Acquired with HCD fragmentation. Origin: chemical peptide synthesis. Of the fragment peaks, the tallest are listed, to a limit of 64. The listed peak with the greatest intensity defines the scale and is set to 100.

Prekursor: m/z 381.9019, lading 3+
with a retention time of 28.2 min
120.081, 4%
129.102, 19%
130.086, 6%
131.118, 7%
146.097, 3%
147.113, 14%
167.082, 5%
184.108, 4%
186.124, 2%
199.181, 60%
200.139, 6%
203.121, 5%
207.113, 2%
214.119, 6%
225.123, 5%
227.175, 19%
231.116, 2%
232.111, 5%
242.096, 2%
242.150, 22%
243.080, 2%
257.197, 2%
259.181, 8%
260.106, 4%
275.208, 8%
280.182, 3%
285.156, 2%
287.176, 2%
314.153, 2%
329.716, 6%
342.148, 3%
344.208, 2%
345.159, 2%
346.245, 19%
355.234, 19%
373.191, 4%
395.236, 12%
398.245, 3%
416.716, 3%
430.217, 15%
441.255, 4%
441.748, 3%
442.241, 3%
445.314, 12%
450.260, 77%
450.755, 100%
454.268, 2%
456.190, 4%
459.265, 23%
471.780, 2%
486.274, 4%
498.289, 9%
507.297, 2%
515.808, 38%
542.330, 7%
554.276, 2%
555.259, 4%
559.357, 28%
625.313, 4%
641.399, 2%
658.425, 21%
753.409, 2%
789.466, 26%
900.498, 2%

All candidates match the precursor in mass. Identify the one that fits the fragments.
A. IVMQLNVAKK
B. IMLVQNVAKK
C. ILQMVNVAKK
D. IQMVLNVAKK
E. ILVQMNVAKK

The answer is C.

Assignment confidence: 99%
What each peak is: 129.10 -> y(1)-H2O; 130.09 -> y(1)-NH3; 147.11 -> y(1); 186.12 -> internal VN-CO; 199.18 -> a(2); 200.14 -> internal AK; 203.12 -> internal MV-CO; 214.12 -> internal VN; 227.18 -> b(2); 231.12 -> internal MV; 232.11 -> internal QM-CO; 242.15 -> internal LQ; 257.20 -> y(2)-H2O; 260.11 -> internal QM; 275.21 -> y(2); 280.18 -> y(5)(2+); 285.16 -> internal NVA; 329.72 -> y(6)(2+); 344.21 -> y(9)(3+); 345.16 -> internal MVN; 346.25 -> y(3); 355.23 -> b(3); 373.19 -> internal LQM; 395.24 -> y(7)(2+); 445.31 -> y(4); 450.76 -> y(8)-NH3(2+); 459.27 -> y(8)(2+); 486.27 -> b(4); 507.30 -> y(9)-NH3(2+); 515.81 -> y(9)(2+); 542.33 -> y(5)-NH3; 559.36 -> y(5); 641.40 -> y(6)-NH3; 658.43 -> y(6); 789.47 -> y(7); 900.50 -> y(8)-NH3